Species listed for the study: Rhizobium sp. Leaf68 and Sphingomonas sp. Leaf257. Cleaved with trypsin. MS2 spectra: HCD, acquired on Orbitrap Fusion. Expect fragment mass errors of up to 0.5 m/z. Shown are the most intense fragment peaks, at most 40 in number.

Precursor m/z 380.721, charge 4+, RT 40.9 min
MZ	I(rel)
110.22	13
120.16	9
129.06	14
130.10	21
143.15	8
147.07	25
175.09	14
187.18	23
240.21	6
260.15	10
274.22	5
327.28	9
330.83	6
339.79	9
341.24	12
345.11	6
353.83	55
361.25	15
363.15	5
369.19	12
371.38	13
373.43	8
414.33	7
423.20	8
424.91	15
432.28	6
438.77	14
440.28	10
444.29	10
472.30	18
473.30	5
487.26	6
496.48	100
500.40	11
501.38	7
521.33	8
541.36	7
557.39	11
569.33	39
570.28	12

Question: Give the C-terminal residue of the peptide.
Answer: That is lysine (K).

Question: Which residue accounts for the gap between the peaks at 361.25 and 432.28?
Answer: The gap amounts to 71.03; the matching residue is alanine (A) at residue mass 71.04.

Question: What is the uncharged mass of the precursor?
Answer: The m/z less the proton mass (1.00728), all multiplied by 4, is 1518.855 Da.

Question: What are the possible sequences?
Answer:
  RAVLEHGLDPATIK (0.99)

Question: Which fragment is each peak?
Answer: 129.06 -> a_1 or y_1-H2O, 130.10 -> y_1-NH3, 147.07 -> y_1, 260.15 -> y_2, 327.28 -> b_3, 353.83 -> b_6^2, 361.25 -> y_3, 373.43 -> b_7-H2O^2, 414.33 -> y_4-H2O, 432.28 -> y_4, 438.77 -> b_8^2, 440.28 -> b_4, 487.26 -> b_9-H2O^2, 496.48 -> b_9^2, 569.33 -> b_5, 570.28 -> b_5 13C

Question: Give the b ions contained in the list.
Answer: b3, b4, b5, b6, b8 and b9.